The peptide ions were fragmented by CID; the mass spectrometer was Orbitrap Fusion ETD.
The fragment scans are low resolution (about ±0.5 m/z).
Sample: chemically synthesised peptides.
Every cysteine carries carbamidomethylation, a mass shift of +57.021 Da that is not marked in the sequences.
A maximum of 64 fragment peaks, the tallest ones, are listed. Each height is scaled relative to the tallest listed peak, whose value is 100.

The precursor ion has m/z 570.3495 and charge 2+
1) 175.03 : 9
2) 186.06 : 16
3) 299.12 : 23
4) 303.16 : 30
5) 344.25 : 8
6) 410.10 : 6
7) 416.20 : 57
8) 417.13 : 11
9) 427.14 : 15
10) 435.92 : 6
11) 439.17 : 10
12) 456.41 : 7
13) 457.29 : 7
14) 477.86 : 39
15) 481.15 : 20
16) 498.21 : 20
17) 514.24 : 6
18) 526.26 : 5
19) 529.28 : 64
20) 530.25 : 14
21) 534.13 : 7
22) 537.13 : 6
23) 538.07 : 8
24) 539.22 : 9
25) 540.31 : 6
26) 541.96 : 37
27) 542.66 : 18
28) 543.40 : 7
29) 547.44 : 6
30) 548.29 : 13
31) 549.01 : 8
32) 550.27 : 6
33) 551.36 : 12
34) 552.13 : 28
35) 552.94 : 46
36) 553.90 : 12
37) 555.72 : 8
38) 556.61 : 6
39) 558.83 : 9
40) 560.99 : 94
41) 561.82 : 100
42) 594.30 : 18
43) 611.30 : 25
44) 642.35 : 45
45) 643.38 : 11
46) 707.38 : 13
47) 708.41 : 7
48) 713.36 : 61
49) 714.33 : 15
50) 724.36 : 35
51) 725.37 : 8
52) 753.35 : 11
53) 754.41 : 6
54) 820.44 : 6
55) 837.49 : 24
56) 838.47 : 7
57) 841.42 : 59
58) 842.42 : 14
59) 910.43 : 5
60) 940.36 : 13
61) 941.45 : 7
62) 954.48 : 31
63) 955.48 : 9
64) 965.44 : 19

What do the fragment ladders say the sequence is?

The precursor is at m/z 570.3495, its charge is 2+, and its neutral mass is 1138.684 Da.

Starting from water plus a proton (19.018), the y series reads from the C-terminus:
y1 175.03: +156.01 = R
y2 303.16: +128.13 = K/Q
y3 416.20: +113.04 = L/I
y4 529.28: +113.08 = L/I
y5 642.35: +113.07 = L/I
y6 713.36: +71.01 = A
y7 841.42: +128.06 = K/Q
y8 954.48: +113.06 = L/I
Delta (MH+ - last y): 185.21 = a mass that would fit A + N, or G + K/Q

b series, reading in from the N-terminus, initial value a proton (1.007):
b2 186.06: +185.05 = a mass that would fit A + N, or G + K/Q
b3 299.12: +113.06 = L/I
b4 427.14: +128.02 = K/Q
b5 498.21: +71.07 = A
b6 611.30: +113.09 = L/I
b7 724.36: +113.06 = L/I
b8 837.49: +113.13 = L/I
b9 965.44: +127.95 = K/Q
Subtracting water and the last b ion from MH+: 156.24 = R

What the steps support is [gap 185.05]L(K/Q)ALLL(K/Q)R; they leave the rest open. Mass does not tell L from I, so L stands for either.

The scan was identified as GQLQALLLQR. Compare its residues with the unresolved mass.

GQ weighs 185.080, for the gap of 185.05.
The peptide's calculated mass is 1138.682 Da.

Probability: 0.99
Peak identities: y1 = 175.03, b2 = 186.06, b3 = 299.12, y2 = 303.16, b4-NH3 = 410.10, y3 = 416.20, y3 M+1 = 417.13, b4 = 427.14, y8++ = 477.86, b5-NH3 = 481.15, b5 = 498.21, y4 = 529.28, y4 M+1 = 530.25, y9++ = 541.96, p-H2O++ = 560.99, b6-NH3 = 594.30, b6 = 611.30, y5 = 642.35, y5 M+1 = 643.38, b7-NH3 = 707.38, b7-NH3 M+1 = 708.41, y6 = 713.36, y6 M+1 = 714.33, b7 = 724.36, b7 M+1 = 725.37, b8-NH3 = 820.44, b8 = 837.49, b8 M+1 = 838.47, y7 = 841.42, y7 M+1 = 842.42, y8 = 954.48, y8 M+1 = 955.48, b9 = 965.44